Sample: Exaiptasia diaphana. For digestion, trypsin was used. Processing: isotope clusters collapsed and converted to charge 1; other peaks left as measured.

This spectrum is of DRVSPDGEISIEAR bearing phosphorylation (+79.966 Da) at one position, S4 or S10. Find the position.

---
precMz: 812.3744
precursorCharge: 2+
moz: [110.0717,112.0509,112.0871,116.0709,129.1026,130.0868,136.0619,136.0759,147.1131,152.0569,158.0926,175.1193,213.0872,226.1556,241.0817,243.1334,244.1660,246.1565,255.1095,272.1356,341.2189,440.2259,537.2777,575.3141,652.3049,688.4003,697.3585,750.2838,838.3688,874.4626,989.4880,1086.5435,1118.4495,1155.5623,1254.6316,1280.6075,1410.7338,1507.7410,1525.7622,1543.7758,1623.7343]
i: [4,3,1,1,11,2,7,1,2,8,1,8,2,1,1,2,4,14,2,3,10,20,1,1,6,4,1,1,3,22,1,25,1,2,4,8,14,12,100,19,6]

y6 at 688.4003, y8 at 874.4626 and y10 at 1086.5435 can be matched with the modification on S4, but not with it on S10. Localized to S4: DRVS[+79.9663]PDGEISIEAR.

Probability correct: 0.99
Fragment ions:
1086.5435: y10
874.4626: y8
440.2259: b4-H3PO4
1410.7338: y13-H3PO4
246.1565: y2
175.1193: y1
1280.6075: b12-H3PO4
1623.7343: precursor
652.3049: b6-H3PO4
1254.6316: y12-H3PO4
688.4003: y6
272.1356: b2
838.3688: b8-H3PO4
213.0872: int. PD
255.1095: b2-NH3
243.1334: int. EI
1155.5623: y11-H3PO4
537.2777: b5-H3PO4
158.0926: y1-NH3
1118.4495: b10-H2O
575.3141: y5
750.2838: b6
989.4880: y9
112.0871: imm. R-NH3